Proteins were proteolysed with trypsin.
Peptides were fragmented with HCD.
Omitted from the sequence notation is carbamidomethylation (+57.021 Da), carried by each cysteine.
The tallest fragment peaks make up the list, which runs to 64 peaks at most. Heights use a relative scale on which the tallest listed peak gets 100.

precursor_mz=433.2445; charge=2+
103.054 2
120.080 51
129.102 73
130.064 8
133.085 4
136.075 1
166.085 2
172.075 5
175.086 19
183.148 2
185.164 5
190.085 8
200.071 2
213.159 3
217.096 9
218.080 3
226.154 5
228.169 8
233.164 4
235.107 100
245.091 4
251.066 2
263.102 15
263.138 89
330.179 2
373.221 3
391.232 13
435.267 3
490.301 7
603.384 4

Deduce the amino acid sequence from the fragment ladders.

The neutral mass is 864.474 Da for the 2+ precursor at m/z 433.2445.

y series, read from the C-terminus, starting from water plus a proton (19.018):
y1 166.085: +147.067 = F
y2 263.138: +97.053 = P
y3 391.232: +128.094 = K
y4 490.301: +99.069 = V
y5 603.384: +113.083 = L/I
Final y -> MH+: 262.10 = a gap, perhaps D + F, or M + M

From these steps alone: [gap 262.10]LVKPF. L stands for leucine or isoleucine, which have the same mass.

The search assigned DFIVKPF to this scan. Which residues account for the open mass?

262.10: DF, 262.095 by calculation
The whole peptide comes to 864.475 Da, against 864.474 measured.

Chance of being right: 0.99
Peaks accounted for: 166.085: y1, 263.138: y2, 391.232: y3, 490.301: y4, 603.384: y5, 263.102: b2, 373.221: y3-H2O, 245.091: b2-H2O, 235.107: a2, 185.164: int. IV-CO, 213.159: int. IV, 226.154: int. KP, 228.169: int. VK, 120.080: imm. F